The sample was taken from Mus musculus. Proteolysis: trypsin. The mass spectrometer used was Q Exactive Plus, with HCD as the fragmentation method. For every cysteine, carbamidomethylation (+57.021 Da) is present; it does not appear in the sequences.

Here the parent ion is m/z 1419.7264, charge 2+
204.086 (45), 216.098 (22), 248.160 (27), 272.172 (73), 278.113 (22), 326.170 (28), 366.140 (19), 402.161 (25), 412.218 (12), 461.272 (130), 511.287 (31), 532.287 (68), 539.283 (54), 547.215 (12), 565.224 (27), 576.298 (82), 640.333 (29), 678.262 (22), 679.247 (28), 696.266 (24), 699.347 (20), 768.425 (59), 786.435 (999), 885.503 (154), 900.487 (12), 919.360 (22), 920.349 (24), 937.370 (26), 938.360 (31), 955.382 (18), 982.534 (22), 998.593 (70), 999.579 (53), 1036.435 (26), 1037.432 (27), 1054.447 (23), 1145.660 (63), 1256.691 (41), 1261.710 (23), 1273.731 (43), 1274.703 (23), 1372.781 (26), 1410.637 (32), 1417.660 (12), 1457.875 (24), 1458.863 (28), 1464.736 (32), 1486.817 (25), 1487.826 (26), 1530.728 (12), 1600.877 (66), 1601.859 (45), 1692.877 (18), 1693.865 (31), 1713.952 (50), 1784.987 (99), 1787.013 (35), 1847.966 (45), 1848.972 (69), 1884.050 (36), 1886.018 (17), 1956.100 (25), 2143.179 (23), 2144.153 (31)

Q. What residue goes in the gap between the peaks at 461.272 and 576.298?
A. The gap is 115.026, which matches aspartate (D), residue mass 115.027.

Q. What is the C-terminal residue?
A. Lysine (K).

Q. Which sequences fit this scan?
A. YNTDAMSTAVALNNVQFLVPIDGGVTK, probability 99%

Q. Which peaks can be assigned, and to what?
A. {"786.435": "y8", "885.503": "y9", "461.272": "y5", "1784.987": "y17", "576.298": "y6", "998.593": "y10", "1600.877": "y15", "1145.660": "y11", "768.425": "y8-H2O", "539.283": "int. PIDGGV", "1713.952": "y16", "1256.691": "y12-NH3", "1884.050": "y18", "938.360": "b9-NH3", "326.170": "int. PID", "679.247": "b6-NH3", "1037.432": "b10-NH3", "248.160": "y2", "565.224": "b5", "1487.826": "y14 iso1", "1372.781": "y13", "937.370": "b9-H2O", "1036.435": "b10-H2O", "402.161": "int. NTDA", "1486.817": "y14", "696.266": "b6", "1054.447": "b10", "2143.179": "y21", "278.113": "b2", "678.262": "b6-H2O", "216.098": "int. NT", "955.382": "b9", "547.215": "b5-H2O"}

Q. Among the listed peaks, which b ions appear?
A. b2, b5, b6, b9 and b10.

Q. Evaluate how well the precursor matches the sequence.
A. theoretical_mz=1419.7207; error=+4.0 ppm.

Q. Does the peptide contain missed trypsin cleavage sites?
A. There are none.